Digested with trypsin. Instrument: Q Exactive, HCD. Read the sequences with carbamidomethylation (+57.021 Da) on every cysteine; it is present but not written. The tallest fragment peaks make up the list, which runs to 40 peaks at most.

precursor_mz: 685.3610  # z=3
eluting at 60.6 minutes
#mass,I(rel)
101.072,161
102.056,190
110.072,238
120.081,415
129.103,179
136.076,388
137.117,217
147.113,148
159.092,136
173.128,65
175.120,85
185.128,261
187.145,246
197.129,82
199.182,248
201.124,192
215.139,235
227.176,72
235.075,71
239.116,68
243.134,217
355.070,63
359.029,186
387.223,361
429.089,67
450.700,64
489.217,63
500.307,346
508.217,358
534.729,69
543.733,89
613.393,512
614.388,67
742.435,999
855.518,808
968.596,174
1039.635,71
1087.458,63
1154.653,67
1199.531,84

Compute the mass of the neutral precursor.
Neutral mass = 3 × (m/z − 1.00728) = 2053.061 Da.

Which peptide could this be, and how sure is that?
{"SM(+15.99)K(+8.01)GAGTNEDALIEILTTR(+10.01)": 0.99}

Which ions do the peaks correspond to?
- 102.056: E immonium
- 185.128: y1
- 187.145: internal LT-CO
- 197.129: internal LT-H2O
- 199.182: internal LI-CO
- 215.139: internal LT
- 227.176: internal LI
- 235.075: b2
- 243.134: internal IE
- 387.223: y3
- 450.700: b9++
- 500.307: y4
- 508.217: b10++
- 534.729: b11-H2O++
- 543.733: b11++
- 613.393: y5
- 742.435: y6
- 855.518: y7
- 968.596: y8
- 1039.635: y9
- 1154.653: y10
- 1199.531: b12

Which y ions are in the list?
y1, y3, y4, y5, y6, y7, y8, y9 and y10.

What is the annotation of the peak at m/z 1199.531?
The ion observed at m/z 1199.531 is b12. It represents the first 12 residues (SMKGAGTNEDAL), charge 1+.